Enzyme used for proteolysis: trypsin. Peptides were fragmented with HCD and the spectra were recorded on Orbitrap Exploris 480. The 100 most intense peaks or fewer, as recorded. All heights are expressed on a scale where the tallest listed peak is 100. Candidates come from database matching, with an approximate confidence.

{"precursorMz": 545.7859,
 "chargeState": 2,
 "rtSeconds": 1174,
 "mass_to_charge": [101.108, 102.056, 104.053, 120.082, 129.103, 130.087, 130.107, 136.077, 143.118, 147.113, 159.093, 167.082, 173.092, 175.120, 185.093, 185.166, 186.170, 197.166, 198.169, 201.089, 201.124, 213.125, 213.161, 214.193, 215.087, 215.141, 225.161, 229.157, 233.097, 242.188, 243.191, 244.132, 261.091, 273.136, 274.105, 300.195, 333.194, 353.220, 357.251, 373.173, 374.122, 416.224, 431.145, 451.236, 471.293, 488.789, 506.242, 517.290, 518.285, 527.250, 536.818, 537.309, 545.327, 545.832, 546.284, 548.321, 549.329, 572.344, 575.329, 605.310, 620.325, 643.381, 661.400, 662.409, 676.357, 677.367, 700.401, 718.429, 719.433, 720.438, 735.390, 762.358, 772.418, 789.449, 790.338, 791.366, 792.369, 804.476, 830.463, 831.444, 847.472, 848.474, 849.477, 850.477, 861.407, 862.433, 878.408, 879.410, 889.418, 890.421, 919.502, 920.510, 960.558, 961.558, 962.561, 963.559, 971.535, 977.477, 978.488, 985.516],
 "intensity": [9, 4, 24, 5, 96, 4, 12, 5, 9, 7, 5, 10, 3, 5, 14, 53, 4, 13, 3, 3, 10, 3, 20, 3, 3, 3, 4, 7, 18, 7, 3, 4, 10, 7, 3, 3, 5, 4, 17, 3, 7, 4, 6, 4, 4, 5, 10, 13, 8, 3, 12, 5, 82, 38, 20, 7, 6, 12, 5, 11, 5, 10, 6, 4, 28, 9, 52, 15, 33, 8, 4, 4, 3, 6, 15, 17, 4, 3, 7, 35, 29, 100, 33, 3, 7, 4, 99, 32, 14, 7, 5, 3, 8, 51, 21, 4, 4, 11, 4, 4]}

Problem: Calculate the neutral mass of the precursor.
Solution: Neutral mass: 1089.557 Da; formula: (m/z − 1.00728) × 2.

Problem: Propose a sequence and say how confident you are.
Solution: IVSDAVAREM
Match probability: 99%

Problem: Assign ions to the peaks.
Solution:
| m/z | ion |
|---|---|
| 102.056 | imm. E |
| 104.053 | imm. M |
| 185.166 | a2 |
| 186.170 | a2 isotope |
| 213.161 | b2 |
| 261.091 | y2-H2O |
| 274.105 | int SDA |
| 300.195 | b3 |
| 373.173 | int VSDA |
| 506.242 | y4 |
| 605.310 | y5 |
| 878.408 | y8 |
| 879.410 | y8 isotope |
| 977.477 | y9 |
| 978.488 | y9 isotope |

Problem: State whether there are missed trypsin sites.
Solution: 1 skipped, after R8.

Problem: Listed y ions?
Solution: y4, y5, y8 and y9.

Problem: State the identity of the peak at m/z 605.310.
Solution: m/z 605.310 is y5: the last 5 residues (VAREM), charge 1+.